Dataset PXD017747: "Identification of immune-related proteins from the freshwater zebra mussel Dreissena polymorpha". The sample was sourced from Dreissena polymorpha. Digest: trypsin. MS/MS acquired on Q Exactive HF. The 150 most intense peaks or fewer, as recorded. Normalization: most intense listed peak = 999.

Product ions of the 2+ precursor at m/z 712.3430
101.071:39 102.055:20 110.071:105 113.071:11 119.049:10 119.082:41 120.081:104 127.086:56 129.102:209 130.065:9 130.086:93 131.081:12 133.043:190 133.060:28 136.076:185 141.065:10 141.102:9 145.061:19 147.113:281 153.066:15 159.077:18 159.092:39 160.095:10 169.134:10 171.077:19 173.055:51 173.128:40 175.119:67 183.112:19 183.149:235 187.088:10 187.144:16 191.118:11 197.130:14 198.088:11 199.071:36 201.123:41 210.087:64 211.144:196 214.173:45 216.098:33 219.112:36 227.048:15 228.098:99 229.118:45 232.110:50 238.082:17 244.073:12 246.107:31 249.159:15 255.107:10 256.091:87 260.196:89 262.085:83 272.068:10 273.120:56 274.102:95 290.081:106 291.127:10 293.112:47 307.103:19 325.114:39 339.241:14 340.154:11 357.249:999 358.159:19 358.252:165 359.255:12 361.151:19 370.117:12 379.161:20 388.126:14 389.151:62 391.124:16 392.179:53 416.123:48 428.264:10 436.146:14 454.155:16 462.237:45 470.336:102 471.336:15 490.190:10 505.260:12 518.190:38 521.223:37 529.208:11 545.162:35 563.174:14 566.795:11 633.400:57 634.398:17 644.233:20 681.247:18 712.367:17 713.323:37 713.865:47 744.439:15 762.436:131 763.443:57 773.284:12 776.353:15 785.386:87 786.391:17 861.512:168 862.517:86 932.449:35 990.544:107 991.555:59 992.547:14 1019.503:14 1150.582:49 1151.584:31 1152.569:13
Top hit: DGTC[Carbamidomethyl]EVEYIPIK
Estimated probability: 99%
Chemical formula: C62H98N14O22S
Monoisotopic mass: 1422.6701 Da
Precursor error: +1.0 ppm
Matched intensity: 72%
Cleavages seen: 10 of 11
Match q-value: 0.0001
Protein match: Uncharacterized protein (DPMN_118122, A0A9D4JN80)
Residues: 2636-2647
Neutral mass: 1422.671 Da
Order not fixed by the main ion series: D1-G2
Fragment matches: 147.113 y_1, 260.196 y_2, 357.249 y_3, 470.336 y_4, 633.400 y_5, 762.436 y_6, 861.512 y_7, 990.544 y_8, 1150.582 y_9, 173.055 b_2, 274.102 b_3, 563.174 b_5, 129.102 y_1-18, 130.086 y_1-17, 339.241 y_3-18, 744.439 y_6-18, 566.795 y_9-18^2+, 256.091 b_3-18, 416.123 b_4-18, 545.162 b_5-18, 644.233 b_6-18, 773.284 b_7-18, 145.061 a_2, 246.107 a_3, 131.081 int(GT-28), 141.065 int(GT-18), 159.077 int(GT), 183.149 int(IP-28), 201.123 int(EV-28), 211.144 int(IP), 229.118 int(EV), 244.073 int(TC[Carbamidomethyl]-18), 262.085 int(TC[Carbamidomethyl]), 272.068 int(C[Carbamidomethyl]E-18), 290.081 int(C[Carbamidomethyl]E), 293.112 int(EY), 358.159 int(EVE), 389.151 int(C[Carbamidomethyl]EV), 392.179 int(VEY), 518.190 int(C[Carbamidomethyl]EVE), 521.223 int(EVEY), 102.055 imm. E, 133.043 imm. C(cam), 136.076 imm. Y, 358.252 y_3 iso1, 359.255 y_3 iso2, 471.336 y_4 iso1, 634.398 y_5 iso1, 763.443 y_6 iso1, 862.517 y_7 iso1, 991.555 y_8 iso1, 1151.584 y_9 iso1